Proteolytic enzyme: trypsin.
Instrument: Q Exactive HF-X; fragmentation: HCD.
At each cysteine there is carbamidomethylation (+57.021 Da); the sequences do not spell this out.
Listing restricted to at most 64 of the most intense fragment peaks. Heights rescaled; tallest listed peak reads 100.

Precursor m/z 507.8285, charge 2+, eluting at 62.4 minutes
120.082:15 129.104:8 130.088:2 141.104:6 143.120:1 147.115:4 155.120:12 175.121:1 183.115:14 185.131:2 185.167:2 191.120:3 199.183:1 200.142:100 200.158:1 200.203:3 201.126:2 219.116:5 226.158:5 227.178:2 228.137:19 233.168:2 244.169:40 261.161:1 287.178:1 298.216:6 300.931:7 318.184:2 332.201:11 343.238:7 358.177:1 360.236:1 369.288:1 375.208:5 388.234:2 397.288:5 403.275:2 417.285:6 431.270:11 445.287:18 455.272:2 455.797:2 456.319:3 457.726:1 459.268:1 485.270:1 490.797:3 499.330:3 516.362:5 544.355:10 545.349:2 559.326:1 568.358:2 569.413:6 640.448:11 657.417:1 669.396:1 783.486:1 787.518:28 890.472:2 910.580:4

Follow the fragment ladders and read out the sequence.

Since the precursor at m/z 507.8285 has charge 2+, its neutral mass is 1013.642 Da.

y series from the C-terminal end, starting value H2O + H+ (19.018):
y1 147.115: +128.097 = K
y2 244.169: +97.054 = P
y3 343.238: +99.069 = V
y4 456.319: +113.081 = L/I
y5 569.413: +113.094 = L/I
y6 640.448: +71.035 = A
y7 787.518: +147.070 = F
Mass difference, last y ion to MH+: 227.13 = perhaps A + R, or L/I + N, or Q + V (order unknown)

Beginning at a proton (1.007), read the b ions from the N-terminus:
b2 228.137: +227.130 = perhaps A + R, or L/I + N, or Q + V (order unknown)
b3 375.208: +147.071 = F
b5 559.326: +184.118 = perhaps A + L/I (order unknown)

That gives (227.130 Da)FALLVPK; these steps do not settle the rest. L stands for leucine or isoleucine, which have the same mass.

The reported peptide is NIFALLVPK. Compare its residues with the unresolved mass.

- NI: calculated 227.127, observed 227.130
Whole peptide: calculated 1013.627 Da, measured 1013.642.

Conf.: very high
Peak annotations: 147.12: y1, 244.17: y2, 343.24: y3, 456.32: y4, 569.41: y5, 640.45: y6, 787.52: y7, 228.14: b2, 375.21: b3, 559.33: b5, 129.10: y1-H2O, 130.09: y1-NH3, 226.16: y2-H2O, 358.18: b3-NH3, 200.14: a2, 185.13: int(AL), 191.12: int(FA-CO), 199.18: int(LL-CO), 219.12: int(FA), 227.18: int(LL), 233.17: int(IF-CO), 261.16: int(IF), 298.22: int(ALL), 332.20: int(IFA), 397.29: int(ALLV), 445.29: int(IFAL), 120.08: immonium F